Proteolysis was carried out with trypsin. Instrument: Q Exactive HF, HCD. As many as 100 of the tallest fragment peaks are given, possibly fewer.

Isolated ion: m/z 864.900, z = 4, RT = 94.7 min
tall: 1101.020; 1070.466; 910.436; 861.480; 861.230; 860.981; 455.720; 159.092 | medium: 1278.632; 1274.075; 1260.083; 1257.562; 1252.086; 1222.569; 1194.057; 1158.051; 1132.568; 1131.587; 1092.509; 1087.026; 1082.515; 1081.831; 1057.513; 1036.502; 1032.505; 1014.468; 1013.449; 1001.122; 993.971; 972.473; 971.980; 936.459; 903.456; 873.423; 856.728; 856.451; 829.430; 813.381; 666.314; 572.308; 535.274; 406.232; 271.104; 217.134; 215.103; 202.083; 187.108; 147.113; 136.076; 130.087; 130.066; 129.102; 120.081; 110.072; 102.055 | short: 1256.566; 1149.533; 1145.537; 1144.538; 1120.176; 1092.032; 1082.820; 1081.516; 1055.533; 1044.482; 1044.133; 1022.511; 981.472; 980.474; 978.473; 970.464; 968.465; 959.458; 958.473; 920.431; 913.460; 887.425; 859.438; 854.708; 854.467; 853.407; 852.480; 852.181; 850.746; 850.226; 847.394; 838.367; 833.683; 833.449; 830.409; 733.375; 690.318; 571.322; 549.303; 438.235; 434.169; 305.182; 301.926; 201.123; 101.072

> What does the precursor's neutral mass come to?
Neutral mass: 3455.571 Da; formula: (m/z − 1.00728) × 4.

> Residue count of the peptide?
It has 31 residues.

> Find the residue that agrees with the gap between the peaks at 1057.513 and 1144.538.
The step is 87.025; serine (S) has residue mass 87.032 and matches it.

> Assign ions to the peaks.
147.11,y(1) +K
305.18,y(3) +SA
406.23,y(4) +T
535.27,y(5) +E
666.31,y(6) +M
813.38,y(7) +F
910.44,y(8) +P
455.72,y(8)++
1013.45,y(9) +C
1070.47,y(10) +G
215.10,b(2) +VD
1057.51,b(9)
1144.54,b(10) +S
936.46,b(17)++
971.98,b(18)++ +A
1036.50,b(19)++ +E
1101.02,b(20)++ +E
1194.06,b(21)++ +W
1222.57,b(22)++ +G
1274.08,b(23)++ +C
129.10,y(1)-H2O
130.09,y(1)-NH3
201.12,y(2)-NH3
1092.51,b(20)-NH3++
187.11,a(2)
202.08,SN internal
102.06,Imm-E
120.08,Imm-F
159.09,Imm-W
972.47,b(18)++ isotope
1145.54,b(10) isotope

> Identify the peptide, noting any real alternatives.
VDLESEREVSSNEGRALAEEWGCPFMETSAK - confident, 99%

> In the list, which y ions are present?
y1, y3, y4, y5, y6, y7, y8, y9 and y10.

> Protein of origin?
Ras-related protein Rap-2a (Rap2a, Q80ZJ1), residues 118 to 148.

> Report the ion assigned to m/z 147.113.
m/z 147.113 is labelled y(1), which refers to the last residue (K), charge 1+.